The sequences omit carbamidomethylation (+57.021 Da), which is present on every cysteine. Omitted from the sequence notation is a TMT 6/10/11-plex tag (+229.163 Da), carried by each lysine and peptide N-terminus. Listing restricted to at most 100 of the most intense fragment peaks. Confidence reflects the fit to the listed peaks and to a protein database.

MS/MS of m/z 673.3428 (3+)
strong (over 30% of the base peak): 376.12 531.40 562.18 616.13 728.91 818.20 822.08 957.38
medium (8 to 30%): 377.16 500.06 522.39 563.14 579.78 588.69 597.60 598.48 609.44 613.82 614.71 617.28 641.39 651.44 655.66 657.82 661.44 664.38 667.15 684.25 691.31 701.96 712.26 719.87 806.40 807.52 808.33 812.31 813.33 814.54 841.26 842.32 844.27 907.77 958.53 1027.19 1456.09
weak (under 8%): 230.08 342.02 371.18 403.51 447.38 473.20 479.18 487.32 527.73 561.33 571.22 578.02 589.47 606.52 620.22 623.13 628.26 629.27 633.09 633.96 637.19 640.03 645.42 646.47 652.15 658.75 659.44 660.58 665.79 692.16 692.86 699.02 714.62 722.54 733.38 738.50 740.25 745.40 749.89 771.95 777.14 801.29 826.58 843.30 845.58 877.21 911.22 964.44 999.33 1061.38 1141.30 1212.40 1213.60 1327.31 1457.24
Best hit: SGLEPEDPSADEWK (very high)
Formula: C83[13C]8H138N18[15N]2O31 | Theoretical neutral mass: 2017.0046 Da | Share of listed intensity explained: 61% | Bond coverage: 10 of 13 | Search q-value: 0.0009 | Precursor neutral mass: 2017.007 Da | Stretches of unproven order: S1-L3, P5-E6
Peak labels:
376.12 → y1
377.16 → y1 iso1
479.18 → b7^2+
487.32 → b3
522.39 → y7-H2O^2+
527.73 → b8^2+
531.40 → y7^2+
562.18 → y2
563.14 → y2 iso1
571.22 → b9^2+
579.78 → y8-H2O^2+
588.69 → y8^2+
597.60 → b10-H2O^2+
616.13 → b4
617.28 → b4 iso1
664.38 → b11^2+
691.31 → y3
692.16 → y3 iso1
701.96 → y10^2+
719.87 → b12-H2O^2+
728.91 → b12^2+
806.40 → y4
807.52 → y4 iso1
822.08 → b13^2+
842.32 → b6
843.30 → b6 iso1
957.38 → b7
958.53 → b7 iso1
964.44 → y6
1061.38 → y7
1212.40 → b10
1213.60 → b10 iso1

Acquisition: The study's record names Homo sapiens and Mus musculus. Experimental condition: material: hippocampus; tmt channels: Ubqln2 knockout and wild type littermates mixed; method: TMT10-plex SPS-MS3, Orbitrap Fusion; fraction: 6. The proteins were cleaved with trypsin. Fragmentation | CID. Fragment masses are of low resolution, good to about 0.5 m/z.